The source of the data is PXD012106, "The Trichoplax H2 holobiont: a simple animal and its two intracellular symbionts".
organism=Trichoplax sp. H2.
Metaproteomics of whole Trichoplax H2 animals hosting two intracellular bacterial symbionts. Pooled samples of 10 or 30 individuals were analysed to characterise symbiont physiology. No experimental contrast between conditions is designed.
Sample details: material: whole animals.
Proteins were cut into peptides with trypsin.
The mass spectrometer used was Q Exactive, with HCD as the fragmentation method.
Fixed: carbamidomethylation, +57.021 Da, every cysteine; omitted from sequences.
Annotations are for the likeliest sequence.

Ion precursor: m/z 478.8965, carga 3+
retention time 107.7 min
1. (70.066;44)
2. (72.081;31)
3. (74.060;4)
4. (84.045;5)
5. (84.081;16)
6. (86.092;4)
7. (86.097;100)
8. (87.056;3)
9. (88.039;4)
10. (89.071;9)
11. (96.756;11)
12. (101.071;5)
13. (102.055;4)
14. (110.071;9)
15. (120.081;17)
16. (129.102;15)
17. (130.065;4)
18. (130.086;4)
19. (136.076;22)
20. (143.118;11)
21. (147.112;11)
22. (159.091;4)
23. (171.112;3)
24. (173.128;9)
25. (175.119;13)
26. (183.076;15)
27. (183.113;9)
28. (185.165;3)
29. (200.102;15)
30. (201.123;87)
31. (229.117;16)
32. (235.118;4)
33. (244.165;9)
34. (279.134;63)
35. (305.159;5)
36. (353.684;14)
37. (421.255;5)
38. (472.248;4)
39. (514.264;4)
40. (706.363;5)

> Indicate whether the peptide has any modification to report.
No reportable modification.

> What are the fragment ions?
147.112: y1 +K
74.060: y1²⁺
244.165: y2 +P
472.248: y4 +NN
305.159: y5²⁺ +H
706.363: y6 +P
353.684: y6²⁺
229.117: b2 +DL
129.102: y1-H2O
130.086: y1-NH3
88.039: a1
201.123: a2
200.102: internal-AQ
235.118: internal-PH
70.066: Imm-P
84.045: Imm-Q-NH3
84.081: Imm-K-NH3
86.097: Imm-L/I
87.056: Imm-N
101.071: Imm-Q
110.071: Imm-H
159.091: Imm-W

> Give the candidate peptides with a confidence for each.
DLAQWDPHNNPK, probability 0.99

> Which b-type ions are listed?
b2.

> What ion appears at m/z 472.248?
The m/z 472.248 peak is y4, meaning the last 4 residues (NNPK), charge 1+.